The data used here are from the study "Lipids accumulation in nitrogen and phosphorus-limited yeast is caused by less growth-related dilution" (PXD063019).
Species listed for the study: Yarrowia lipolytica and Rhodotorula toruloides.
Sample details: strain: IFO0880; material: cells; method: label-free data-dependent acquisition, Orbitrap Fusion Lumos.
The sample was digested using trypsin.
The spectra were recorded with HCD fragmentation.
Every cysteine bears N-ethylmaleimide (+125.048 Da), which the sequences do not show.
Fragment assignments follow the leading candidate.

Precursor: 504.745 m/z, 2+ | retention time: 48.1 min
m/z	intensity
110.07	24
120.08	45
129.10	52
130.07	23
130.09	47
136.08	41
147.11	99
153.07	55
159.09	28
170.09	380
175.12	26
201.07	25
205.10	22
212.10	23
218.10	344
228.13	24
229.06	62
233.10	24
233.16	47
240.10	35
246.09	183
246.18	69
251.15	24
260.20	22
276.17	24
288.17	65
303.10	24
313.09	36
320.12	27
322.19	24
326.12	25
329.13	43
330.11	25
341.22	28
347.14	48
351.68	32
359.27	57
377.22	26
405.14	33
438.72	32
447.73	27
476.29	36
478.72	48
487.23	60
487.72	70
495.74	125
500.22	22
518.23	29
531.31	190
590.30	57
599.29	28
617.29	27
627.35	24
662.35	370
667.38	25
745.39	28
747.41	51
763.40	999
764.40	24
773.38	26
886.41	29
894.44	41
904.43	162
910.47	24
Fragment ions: 147.11 [y1 +K], 246.18 [y2 +V], 359.27 [y3 +I], 531.31 [y5 +GD], 662.35 [y6 +M], 763.40 [y7 +T], 894.44 [y8 +M], 447.73 [y8++], 246.09 [b2 +NM], 347.14 [b3 +T], 129.10 [y1-H2O], 130.09 [y1-NH3], 745.39 [y7-H2O], 438.72 [y8-H2O++], 229.06 [b2-NH3], 329.13 [b3-H2O], 330.11 [b3-NH3], 218.10 [a2], 495.74 [parent-H2O++], 205.10 [internal-MT-CO], 233.10 [internal-MT], 405.14 [internal-TMGD]
Candidates:
1. NMTMGDIVK | 99%
Modified residues: none; Intensity explained: 61%; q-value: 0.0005; Stretches of unproven order: G5-D6